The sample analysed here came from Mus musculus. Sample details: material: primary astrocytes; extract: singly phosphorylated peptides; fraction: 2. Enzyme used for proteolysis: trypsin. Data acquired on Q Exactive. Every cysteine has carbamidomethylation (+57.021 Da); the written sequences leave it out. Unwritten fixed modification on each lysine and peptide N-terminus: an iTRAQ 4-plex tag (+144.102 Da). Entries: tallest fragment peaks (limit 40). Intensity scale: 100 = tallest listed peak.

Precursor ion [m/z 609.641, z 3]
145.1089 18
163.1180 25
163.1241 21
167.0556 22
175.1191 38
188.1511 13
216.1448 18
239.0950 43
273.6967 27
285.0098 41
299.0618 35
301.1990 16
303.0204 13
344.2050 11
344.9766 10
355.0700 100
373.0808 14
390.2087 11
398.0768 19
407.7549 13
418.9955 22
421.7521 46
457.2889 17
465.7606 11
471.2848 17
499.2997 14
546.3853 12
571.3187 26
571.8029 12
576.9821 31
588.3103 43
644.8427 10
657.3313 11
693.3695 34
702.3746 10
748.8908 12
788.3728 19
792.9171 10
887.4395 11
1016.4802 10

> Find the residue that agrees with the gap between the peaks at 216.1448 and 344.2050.
The two peaks differ by 128.0602; this matches glutamine (Q), residue mass 128.0586.

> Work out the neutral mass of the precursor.
1825.901 Da; that is (m/z − 1.00728) times 3.

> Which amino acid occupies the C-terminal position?
R, arginine.

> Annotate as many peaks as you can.
mz,ion
175.12,y(1)
390.21,y(4)
588.31,y(6)
216.14,b(1)
344.21,b(2)
421.75,b(5)++
471.28,b(6)++
657.33,y(7)-H3PO4
788.37,y(8)-H3PO4
887.44,y(9)-H3PO4
1016.48,y(10)-H3PO4
644.84,y(11)-H3PO4++
693.37,y(12)-H3PO4++
571.32,b(8)-H3PO4++
188.15,a(1)
576.98,precursor-H3PO4+++
499.30,int PKE
145.11,tag ion

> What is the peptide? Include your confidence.
AQPKEVMS[Phospho]PTGSAR
Chance of being right: 99%

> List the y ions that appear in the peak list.
y1, y4 and y6.

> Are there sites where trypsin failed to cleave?
1 missed: after K4.

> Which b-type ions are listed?
b1, b2, b5 and b6.